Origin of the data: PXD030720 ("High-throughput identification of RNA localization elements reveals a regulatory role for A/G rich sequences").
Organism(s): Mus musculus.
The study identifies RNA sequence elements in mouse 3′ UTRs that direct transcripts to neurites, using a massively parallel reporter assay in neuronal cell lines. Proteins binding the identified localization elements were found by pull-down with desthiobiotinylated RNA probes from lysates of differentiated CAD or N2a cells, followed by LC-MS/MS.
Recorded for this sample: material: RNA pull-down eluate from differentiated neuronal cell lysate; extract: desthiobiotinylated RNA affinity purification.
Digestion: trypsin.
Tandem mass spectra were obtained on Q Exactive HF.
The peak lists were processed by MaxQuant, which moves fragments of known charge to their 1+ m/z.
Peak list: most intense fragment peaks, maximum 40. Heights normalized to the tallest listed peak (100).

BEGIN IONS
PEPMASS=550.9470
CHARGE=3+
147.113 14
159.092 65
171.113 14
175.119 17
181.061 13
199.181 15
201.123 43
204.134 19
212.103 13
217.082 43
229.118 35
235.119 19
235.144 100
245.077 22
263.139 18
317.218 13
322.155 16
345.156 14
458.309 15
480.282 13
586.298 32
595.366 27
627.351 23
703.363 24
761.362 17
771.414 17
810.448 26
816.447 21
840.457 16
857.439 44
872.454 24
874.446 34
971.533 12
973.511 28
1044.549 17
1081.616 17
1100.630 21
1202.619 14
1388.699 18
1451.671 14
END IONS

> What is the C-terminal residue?
The residue is tyrosine (Y).

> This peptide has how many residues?
15 residues in total.

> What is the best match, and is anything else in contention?
VYWGTATTGKPHVAY (prob. 99%)

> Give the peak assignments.
y(5)+ at 586.298 | y(7)+ at 771.414 | y(9)+ at 973.511 | y(10)+ at 1044.549 | y(12)+ at 1202.619 | y(13)+ at 1388.699 | b(2)+ at 263.139 | b(7)-H2O+ at 761.362 | a(2)+ at 235.144 | internal WGT at 345.156 | immonium W at 159.092

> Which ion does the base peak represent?
The peak at m/z 235.144 comes from a(2)+, that is, the first 2 residues (VY), charge 1+, minus CO.

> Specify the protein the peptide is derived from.
Tyrosine--tRNA ligase, cytoplasmic (Yars1, Q91WQ3), residues 38 to 52.